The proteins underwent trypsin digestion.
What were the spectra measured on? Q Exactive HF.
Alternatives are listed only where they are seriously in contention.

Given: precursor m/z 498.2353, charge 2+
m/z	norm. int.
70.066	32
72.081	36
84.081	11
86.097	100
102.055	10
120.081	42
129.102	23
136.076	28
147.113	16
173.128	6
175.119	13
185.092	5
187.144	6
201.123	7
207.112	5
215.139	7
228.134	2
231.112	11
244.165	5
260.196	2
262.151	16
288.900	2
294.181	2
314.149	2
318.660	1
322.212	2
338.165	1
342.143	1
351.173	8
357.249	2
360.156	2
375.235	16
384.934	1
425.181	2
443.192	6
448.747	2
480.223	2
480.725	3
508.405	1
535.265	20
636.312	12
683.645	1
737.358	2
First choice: (-17.03)-QFTTC(+57.02)LSR (99%)
Elemental formula: C42H66N12O14S
Theoretical neutral mass: 994.4542 Da
Precursor neutral mass: 994.456 Da
Order not fixed by the main ion series: Q1-F2
Peak assignments: 86.097 imm(L/I), 120.081 imm(F), 173.128 int LS-CO, 175.119 y1, 201.123 int LS, 231.112 a2, 262.151 y2, 318.660 y5 2+, 342.143 b3-H2O, 360.156 b3, 375.235 y3, 443.192 b4-H2O, 535.265 y4, 636.312 y5, 737.358 y6